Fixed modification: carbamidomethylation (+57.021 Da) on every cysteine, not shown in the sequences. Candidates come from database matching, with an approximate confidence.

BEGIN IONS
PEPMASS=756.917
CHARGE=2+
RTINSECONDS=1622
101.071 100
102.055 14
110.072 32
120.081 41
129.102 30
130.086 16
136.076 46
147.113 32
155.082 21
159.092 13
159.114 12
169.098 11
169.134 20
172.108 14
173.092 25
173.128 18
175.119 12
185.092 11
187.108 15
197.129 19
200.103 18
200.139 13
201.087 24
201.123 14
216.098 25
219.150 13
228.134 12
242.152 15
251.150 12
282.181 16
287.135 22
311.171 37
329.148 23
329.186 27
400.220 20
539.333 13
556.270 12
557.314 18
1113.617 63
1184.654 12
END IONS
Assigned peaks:
101.071,immonium Q
102.055,immonium E
129.102,y1-H2O
130.086,y1-NH3
147.113,y1
173.128,a2
200.139,y2-H2O
201.123,b2
287.135,int SQA
311.171,b3-H2O
329.186,b3
400.220,b4
557.314,y10²⁺
1113.617,y10
1184.654,y11
Candidate: LSQAPSELELQVAK
Confidence in the match: probable
Modifications: none
Monoisotopic mass: 1511.8195 Da
Intensity explained: 48%
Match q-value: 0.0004
Taxon: Saccharomyces cerevisiae
Termini: one end was not made by the enzyme
Stretches of unproven order: L1-S2, P5-A13

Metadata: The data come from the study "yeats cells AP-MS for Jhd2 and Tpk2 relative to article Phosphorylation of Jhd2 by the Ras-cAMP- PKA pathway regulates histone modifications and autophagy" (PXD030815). In terms of species, the sample is from Saccharomyces cerevisiae. The study asks how glucose availability, via the Ras-cAMP-PKA pathway, regulates histone H3K4 trimethylation through phosphorylation of the demethylase Jhd2 by the PKA subunit Tpk2. Affinity purification-mass spectrometry of tagged Jhd2 and Tpk2 from yeast was used to find interacting proteins and to map Jhd2 phosphorylation sites (S321, S340). Yeast grown in YPD to OD600 1.0; bead-beater lysis; anti-FLAG or IgG bead pull-down of tagged bait; on-bead reduction, alkylation, trypsin digestion; C18 desalting; nanoLC (PepMap C18, 70 min gradient) on Q Exactive HF, DDA; Proteome Discoverer search with phosphosites. Sample conditions: material: affinity-purified protein complexes from cell lysate; medium: YPD rich medium; time: grown to OD600 1.0; extract: anti-FLAG or IgG bead affinity purification, on-bead trypsin digest. The digestion used trypsin. The measurements used Q Exactive HF as the mass spectrometer and HCD for fragmentation.